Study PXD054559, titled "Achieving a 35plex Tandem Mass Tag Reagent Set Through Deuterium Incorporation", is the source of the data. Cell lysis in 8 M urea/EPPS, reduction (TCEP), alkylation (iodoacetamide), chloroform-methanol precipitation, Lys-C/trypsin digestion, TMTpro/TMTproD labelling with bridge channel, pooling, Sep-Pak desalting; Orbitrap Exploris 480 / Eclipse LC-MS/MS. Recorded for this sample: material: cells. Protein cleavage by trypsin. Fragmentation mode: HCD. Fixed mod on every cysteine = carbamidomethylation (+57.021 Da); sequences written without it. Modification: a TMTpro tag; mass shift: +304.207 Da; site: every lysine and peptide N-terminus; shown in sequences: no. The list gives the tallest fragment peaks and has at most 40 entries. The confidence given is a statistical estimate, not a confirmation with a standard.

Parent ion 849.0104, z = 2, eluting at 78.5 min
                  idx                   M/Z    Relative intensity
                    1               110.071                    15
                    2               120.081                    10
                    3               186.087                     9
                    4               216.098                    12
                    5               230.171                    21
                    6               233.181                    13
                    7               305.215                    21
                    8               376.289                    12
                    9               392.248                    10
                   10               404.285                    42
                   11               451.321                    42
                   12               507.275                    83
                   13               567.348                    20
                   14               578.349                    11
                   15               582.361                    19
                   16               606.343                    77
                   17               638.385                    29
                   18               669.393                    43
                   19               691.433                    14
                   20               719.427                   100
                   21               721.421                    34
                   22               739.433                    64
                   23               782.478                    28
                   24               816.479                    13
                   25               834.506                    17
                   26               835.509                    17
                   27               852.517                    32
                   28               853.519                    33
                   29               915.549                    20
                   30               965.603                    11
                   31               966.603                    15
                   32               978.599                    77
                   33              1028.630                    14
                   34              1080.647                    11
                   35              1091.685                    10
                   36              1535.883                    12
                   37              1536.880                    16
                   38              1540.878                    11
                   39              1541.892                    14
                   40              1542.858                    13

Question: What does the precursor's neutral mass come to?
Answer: 1696.006 Da, found by subtracting 1.00728 from the m/z and multiplying the difference by 2.

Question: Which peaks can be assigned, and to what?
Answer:
y1: 451.321
y2: 582.361
y3: 669.393
y4: 782.478
y6: 978.599
y7: 1091.685
b1: 392.248
b2: 507.275
b3: 606.343
b4: 719.427
b5: 816.479
b6: 915.549
b7: 1028.630
a3: 578.349
a4: 691.433
cleaved tag: 305.215

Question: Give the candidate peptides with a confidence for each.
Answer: SDVLPVLSMK
How sure: 0.99

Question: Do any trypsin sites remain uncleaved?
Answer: No missed sites.

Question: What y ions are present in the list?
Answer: y1, y2, y3, y4, y6 and y7.